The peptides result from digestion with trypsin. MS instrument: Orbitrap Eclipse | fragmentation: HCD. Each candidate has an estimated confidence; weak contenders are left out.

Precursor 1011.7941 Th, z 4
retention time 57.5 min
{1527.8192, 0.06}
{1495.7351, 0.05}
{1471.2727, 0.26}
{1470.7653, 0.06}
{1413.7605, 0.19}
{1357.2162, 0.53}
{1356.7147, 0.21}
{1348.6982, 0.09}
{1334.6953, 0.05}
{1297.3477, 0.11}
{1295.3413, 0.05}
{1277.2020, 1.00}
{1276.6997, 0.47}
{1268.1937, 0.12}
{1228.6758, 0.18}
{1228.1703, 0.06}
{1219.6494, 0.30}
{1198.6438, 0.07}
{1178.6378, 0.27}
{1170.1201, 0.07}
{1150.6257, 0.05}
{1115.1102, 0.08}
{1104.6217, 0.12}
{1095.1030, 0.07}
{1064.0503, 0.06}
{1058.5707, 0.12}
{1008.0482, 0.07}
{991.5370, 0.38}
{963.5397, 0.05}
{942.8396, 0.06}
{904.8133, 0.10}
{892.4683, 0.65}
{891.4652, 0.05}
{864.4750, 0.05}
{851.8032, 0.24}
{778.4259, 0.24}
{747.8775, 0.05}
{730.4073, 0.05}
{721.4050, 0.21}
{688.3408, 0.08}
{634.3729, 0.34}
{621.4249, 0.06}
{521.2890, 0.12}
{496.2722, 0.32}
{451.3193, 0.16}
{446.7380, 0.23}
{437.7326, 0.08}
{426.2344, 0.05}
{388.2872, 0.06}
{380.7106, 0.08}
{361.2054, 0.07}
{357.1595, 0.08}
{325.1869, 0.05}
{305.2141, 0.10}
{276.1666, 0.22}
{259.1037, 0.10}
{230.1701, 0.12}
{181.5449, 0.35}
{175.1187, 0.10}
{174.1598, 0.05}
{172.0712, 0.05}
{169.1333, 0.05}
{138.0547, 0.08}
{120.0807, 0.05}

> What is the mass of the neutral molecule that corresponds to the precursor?
Neutral mass = 4 × (m/z − 1.00728) = 4043.147 Da.

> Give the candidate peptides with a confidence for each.
[+304.2071]-SELSGNVIDIC[+57.0215]PVGALTSK[+304.2071]PYAFTARPWETR
Probability: 0.99

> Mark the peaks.
120.08 → immonium F
172.07 → int(GN)
175.12 → y1
259.10 → int(SGN)
276.17 → y2
305.21 → intact tag
325.19 → int(PVGA)
357.16 → int(C[+57.0215]PV)
521.29 → b2
634.37 → b3
688.34 → y5
721.41 → b4
747.88 → y12++
778.43 → b5
864.48 → a6
892.47 → b6
904.81 → y21+++
963.54 → a7
991.54 → b7
1104.62 → b8
1170.12 → y18-NH3++
1178.64 → y18++
1219.65 → b9
1228.17 → y19++
1268.19 → y20-NH3++
1276.70 → y20++
1277.20 → y20++ isotope
1356.71 → y21++
1357.22 → y21++ isotope
1470.77 → y23++

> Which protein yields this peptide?
NADH-ubiquinone oxidoreductase 75 kDa subunit, mitochondrial (Ndufs1, Q91VD9), residues 216 to 246.